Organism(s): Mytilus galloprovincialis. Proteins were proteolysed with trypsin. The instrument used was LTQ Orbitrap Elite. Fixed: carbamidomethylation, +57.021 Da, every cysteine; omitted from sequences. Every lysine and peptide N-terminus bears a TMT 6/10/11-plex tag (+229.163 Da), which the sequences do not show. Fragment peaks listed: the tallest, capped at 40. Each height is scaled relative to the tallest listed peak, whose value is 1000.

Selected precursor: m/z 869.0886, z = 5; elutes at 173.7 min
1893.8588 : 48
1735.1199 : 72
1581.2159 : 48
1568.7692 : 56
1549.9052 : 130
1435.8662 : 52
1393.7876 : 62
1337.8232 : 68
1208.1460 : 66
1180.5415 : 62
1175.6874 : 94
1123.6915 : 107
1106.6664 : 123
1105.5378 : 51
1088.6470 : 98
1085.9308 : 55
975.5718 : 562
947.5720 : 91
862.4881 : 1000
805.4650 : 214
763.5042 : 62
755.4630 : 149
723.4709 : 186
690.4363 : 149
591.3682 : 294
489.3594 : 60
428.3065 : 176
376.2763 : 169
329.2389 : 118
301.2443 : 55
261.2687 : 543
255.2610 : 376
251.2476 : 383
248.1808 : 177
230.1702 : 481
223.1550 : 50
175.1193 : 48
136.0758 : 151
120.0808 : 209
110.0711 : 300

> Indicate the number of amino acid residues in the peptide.
Residue count: 31.

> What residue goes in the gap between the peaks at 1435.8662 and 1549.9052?
The gap equals 114.0390 and corresponds to asparagine (N), which has a residue mass of 114.0429.

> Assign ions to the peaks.
376.2763: y1 | 489.3594: y2 | 723.4709: y4 | 1123.6915: y7 | 1435.8662: y10 | 1549.9052: y11 | 329.2389: b1 | 428.3065: b2 | 591.3682: b3 | 690.4363: b4 | 805.4650: b5 | 862.4881: b6 | 975.5718: b7 | 1088.6470: b8 | 1175.6874: b9 | 1106.6664: y7-NH3 | 1208.1460: y18-NH3²⁺ | 301.2443: a1 | 947.5720: a7 | 110.0711: H immonium | 120.0808: F immonium | 136.0758: Y immonium | 230.1702: cleaved tag

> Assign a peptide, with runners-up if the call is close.
1) VVYVDGLISVYDKENFNQHLNAQLPFRPHLK (firm, 99%)

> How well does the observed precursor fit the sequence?
Calculation gives m/z 869.0881, hence an error of +0.5 ppm.

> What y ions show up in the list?
y1, y2, y4, y7, y10 and y11.

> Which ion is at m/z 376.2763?
That's y1 at m/z 376.2763, in other words the last residue (K), charge 1+.